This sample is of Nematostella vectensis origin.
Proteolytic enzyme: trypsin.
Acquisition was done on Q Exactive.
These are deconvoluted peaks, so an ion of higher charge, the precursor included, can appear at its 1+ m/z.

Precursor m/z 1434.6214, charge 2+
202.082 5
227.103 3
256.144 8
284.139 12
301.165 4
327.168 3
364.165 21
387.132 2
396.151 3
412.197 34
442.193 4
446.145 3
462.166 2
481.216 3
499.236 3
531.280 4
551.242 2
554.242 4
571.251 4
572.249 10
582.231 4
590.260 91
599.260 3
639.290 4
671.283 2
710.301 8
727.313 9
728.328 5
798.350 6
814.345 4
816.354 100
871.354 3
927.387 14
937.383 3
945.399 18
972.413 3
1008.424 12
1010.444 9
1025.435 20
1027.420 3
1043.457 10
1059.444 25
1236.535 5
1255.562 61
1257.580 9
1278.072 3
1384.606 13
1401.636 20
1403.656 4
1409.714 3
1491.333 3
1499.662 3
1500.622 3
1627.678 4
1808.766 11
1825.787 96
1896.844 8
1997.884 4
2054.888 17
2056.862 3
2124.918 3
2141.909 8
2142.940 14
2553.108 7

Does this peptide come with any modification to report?
Yes, report carbamidomethylation on C24.

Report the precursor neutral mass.
By the relation M = (m/z − 1.00728) × 2, M is 2867.228 Da.

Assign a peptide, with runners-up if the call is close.
SNNPWQSGTAPTQDEPVNEPEPEC(cam)GK [firm, 99%]

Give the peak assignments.
364.165 → y3 +C(cam)GK
590.260 → y5 +PE
816.354 → y7 +PE
945.399 → y8 +E
1059.444 → y9 +N
1255.562 → y11 +PV
1384.606 → y12 +E
1499.662 → y13 +D
1627.678 → y14 +Q
1825.787 → y16 +PT
1896.844 → y17 +A
1997.884 → y18 +T
2054.888 → y19 +G
2141.909 → y20 +S
2553.108 → y23 +PWQ
202.082 → b2 +SN
599.260 → b5 +NPW
727.313 → b6 +Q
814.345 → b7 +S
871.354 → b8 +G
972.413 → b9 +T
1043.457 → b10 +A
572.249 → y5-H2O
798.350 → y7-H2O
927.387 → y8-H2O
1808.766 → y16-NH3
2124.918 → y20-NH3
396.151 → b4-NH3
582.231 → b5-NH3
710.301 → b6-NH3
1025.435 → b10-H2O
227.103 → int EP
256.144 → int PW-CO
284.139 → int PW
327.168 → int PTQ
387.132 → int PEC(cam)
412.197 → int PWQ
442.193 → int PTQD

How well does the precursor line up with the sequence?
The mass error is -0.8 ppm, as the calculated m/z is 1434.6225.

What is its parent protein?
Protein CDV3 homolog (NEMVEDRAFT_v1g244991, A7SFV4), residues 117 to 142.

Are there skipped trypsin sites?
Zero missed sites.